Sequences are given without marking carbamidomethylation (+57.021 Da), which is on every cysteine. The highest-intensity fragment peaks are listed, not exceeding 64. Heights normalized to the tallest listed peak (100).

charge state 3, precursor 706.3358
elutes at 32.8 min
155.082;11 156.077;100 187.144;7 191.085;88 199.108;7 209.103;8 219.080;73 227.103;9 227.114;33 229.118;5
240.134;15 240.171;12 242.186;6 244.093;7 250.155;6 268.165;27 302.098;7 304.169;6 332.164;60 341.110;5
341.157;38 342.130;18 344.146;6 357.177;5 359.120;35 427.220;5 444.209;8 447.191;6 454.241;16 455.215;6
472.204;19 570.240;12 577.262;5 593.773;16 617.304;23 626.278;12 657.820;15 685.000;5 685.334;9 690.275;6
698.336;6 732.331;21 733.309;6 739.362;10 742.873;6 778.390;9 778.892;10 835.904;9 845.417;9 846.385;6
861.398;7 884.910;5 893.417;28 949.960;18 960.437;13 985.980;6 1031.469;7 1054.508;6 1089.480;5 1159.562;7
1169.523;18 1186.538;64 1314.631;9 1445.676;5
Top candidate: M(ox)AIDDAGIKPEDIDYINAH 0.99
Modifications: oxidation on M1
Elemental formula: C91H141N23O33S
Precursor mass error: +3.4 ppm
Share of listed intensity explained: 86%
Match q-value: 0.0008
Species: Acetivibrio thermocellus
Termini: one end was not made by the enzyme
Residues whose order the peaks leave open: M1-A2
Identified fragments:
  155.082 b2-64
  156.077 y1
  191.085 a2
  199.108 int PE-28
  209.103 y2-18
  219.080 b2
  227.103 int PE
  227.114 y2
  229.118 int ID
  242.186 int IK
  244.093 int DAG
  268.165 b3-64
  302.098 int DDA
  304.169 a3
  332.164 b3
  341.157 y3
  342.130 int PED
  344.146 int IDD
  357.177 int DAGI
  359.120 int DDAG
  447.191 b4
  454.241 y4
  455.215 int PEDI
  570.240 int PEDID
  593.773 y10^2+
  617.304 y5
  626.278 b7-64
  657.820 y11^2+
  685.000 precursor-64^3+
  685.334 precursor-64^3+ M+1
  690.275 b7
  732.331 y6
  733.309 int PEDIDY
  739.362 b8-64
  742.873 y13^2+
  778.390 y14^2+
  778.892 y14^2+ M+1
  835.904 y15^2+
  845.417 y7
  884.910 y16-17^2+
  893.417 y16^2+
  949.960 y17^2+
  960.437 y8
  1089.480 y9
  1186.538 y10
  1314.631 y11

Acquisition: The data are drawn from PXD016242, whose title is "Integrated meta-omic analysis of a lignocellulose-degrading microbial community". Sample conditions: organism: SEM1b microbial consortium (Ruminiclostridium thermocellum, Coprothermobacter proteolyticus, Methanothermobacter thermautotrophicus and others); material: cells from culture; medium: spruce cellulose medium; time: 38 h. Cleaved with trypsin. Peptides were fragmented with HCD and the spectra were recorded on Q Exactive.